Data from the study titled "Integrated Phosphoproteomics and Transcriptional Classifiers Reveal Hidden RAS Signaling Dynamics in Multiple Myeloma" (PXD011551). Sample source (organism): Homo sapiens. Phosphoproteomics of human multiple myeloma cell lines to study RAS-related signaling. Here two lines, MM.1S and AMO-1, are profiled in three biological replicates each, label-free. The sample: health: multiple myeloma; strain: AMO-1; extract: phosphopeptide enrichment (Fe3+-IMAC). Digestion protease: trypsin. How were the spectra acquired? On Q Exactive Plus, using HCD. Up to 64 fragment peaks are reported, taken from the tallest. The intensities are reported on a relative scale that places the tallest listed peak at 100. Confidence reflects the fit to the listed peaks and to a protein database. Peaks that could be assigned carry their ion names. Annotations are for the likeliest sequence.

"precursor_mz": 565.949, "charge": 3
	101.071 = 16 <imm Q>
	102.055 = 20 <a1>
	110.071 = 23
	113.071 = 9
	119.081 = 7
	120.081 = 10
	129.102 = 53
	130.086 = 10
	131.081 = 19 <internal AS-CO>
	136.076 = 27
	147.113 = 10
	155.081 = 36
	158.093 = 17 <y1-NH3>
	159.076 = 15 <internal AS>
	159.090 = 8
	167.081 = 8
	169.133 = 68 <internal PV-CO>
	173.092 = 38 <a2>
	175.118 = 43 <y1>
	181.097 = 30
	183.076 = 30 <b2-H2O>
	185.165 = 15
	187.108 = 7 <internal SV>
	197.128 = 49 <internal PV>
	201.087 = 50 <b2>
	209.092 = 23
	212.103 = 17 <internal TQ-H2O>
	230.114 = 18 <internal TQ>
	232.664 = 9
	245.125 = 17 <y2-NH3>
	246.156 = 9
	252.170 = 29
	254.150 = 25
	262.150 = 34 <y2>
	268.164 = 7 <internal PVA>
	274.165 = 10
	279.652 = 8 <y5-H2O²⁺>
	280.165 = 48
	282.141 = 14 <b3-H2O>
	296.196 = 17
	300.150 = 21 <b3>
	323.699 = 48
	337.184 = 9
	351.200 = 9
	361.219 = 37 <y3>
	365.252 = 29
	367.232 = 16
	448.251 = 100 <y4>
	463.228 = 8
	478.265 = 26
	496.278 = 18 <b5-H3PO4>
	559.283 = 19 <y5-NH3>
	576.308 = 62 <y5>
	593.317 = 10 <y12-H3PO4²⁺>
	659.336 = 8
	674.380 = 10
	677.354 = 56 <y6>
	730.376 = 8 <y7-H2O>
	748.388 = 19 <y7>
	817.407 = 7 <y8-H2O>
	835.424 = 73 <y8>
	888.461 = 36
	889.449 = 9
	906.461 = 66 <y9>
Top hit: EAVIT[Phospho]PVASATQSVSR (99%)
Monoisotopic mass: 1694.8240 Da
Matched intensity: 61%
Cleavages seen: 11 of 15
From protein: Retinoblastoma-like protein 1 (RBL1, P28749)
Residues: 381-396
Protein's organism: Homo sapiens
Observed mass: 1694.825 Da
Residues the ladder does not order: E1-A2, I4-V7